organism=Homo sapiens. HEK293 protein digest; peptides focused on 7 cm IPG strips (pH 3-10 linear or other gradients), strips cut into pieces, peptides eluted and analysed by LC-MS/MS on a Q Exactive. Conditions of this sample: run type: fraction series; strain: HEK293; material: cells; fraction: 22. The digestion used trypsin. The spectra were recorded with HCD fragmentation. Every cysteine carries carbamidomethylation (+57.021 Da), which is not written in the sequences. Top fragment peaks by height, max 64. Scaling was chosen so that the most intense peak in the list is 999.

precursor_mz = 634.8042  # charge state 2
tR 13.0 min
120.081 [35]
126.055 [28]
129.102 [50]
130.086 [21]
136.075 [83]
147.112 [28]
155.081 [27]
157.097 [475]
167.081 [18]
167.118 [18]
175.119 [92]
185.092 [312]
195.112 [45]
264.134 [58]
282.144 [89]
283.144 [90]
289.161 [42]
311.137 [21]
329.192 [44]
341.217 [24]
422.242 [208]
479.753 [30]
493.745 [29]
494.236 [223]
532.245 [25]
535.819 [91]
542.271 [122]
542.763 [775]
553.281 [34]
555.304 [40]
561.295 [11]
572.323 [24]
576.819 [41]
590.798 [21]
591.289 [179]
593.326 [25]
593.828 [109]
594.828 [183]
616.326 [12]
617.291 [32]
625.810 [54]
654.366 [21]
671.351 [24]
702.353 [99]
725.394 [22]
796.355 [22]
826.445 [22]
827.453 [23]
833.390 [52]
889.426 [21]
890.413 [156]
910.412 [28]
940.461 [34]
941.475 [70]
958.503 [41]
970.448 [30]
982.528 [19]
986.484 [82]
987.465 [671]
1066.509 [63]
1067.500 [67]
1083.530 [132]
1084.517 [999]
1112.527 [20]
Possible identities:
1) SPPPGMGLNQ(+0.98)NR - 55%
2) SPPPGMGLN(+0.98)QNR - 40%
The peaks do not settle the modification site.
Protein: Splicing factor, proline- and glutamine-rich (SFPQ, P23246) | Protein positions: 33-44 | Species: Homo sapiens | Precursor neutral mass: 1267.594 Da
Peak assignments, assuming the first:
- y1+ +R, 175.119
- y2+ +N, 289.161
- y4+ +NQ(+0.98), 532.245
- y6+ +GL, 702.353
- y7+ +M, 833.390
- y8+ +G, 890.413
- y9+ +P, 987.465
- y9++, 494.236
- y10+ +P, 1084.517
- y10++, 542.763
- y11++ +P, 591.289
- b2+ +SP, 185.092
- b3+ +P, 282.144
- y10-NH3+, 1067.500
- b2-H2O+, 167.081
- b3-H2O+, 264.134
- a2+, 157.097
- PG internal, 155.081
- PP-CO internal, 167.118
- PP internal, 195.112
- PPGMGL internal, 553.281